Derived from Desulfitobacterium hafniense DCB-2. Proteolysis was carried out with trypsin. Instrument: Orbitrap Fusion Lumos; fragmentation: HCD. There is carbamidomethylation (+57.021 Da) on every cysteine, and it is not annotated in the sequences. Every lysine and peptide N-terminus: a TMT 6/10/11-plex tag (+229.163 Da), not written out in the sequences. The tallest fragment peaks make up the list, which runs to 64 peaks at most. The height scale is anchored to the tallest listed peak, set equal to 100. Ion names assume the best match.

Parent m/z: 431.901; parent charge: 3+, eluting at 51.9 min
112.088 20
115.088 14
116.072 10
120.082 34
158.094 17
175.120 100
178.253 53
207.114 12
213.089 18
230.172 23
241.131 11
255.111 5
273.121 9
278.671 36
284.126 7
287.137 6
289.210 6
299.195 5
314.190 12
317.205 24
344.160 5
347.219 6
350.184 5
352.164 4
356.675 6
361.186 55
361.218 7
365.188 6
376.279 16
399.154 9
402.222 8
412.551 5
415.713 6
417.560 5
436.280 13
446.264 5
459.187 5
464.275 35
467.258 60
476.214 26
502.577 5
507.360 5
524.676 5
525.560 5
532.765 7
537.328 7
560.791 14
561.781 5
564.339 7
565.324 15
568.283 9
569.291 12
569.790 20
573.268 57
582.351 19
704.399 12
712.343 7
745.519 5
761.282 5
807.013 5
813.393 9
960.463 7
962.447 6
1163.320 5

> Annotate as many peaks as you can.
112.088 -> imm(R-NH3) | 120.082 -> imm(F) | 158.094 -> y1-NH3 | 175.120 -> y1 | 213.089 -> internal-PD | 230.172 -> whole tag | 273.121 -> y2-NH3 | 284.126 -> internal-PDA | 287.137 -> y5(2+) | 289.210 -> a1 | 317.205 -> b1 | 344.160 -> y3-NH3 | 356.675 -> y6-NH3(2+) | 361.186 -> y3 | 361.218 -> b4(2+) | 365.188 -> y6(2+) | 399.154 -> internal-PDAD | 415.713 -> y7(2+) | 436.280 -> a2 | 446.264 -> b2-H2O | 459.187 -> y4-NH3 | 464.275 -> b2 | 467.258 -> b6(2+) | 476.214 -> y4 | 537.328 -> a3 | 565.324 -> b3 | 573.268 -> y5 | 704.399 -> b4-NH3 | 712.343 -> y6-NH3 | 813.393 -> y7-NH3 | 960.463 -> y8-NH3

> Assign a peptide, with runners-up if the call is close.
SFTRPDADR, secure

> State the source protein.
Phenylalanine--tRNA ligase beta subunit (pheT, B8G0L9), residues 520 to 528.

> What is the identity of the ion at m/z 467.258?
mz=467.258; ion=b6(2+); description=the first 6 residues (SFTRPD), charge 2+

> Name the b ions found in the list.
b1, b2, b3, b4 and b6.

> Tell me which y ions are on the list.
y1, y3, y4, y5, y6 and y7.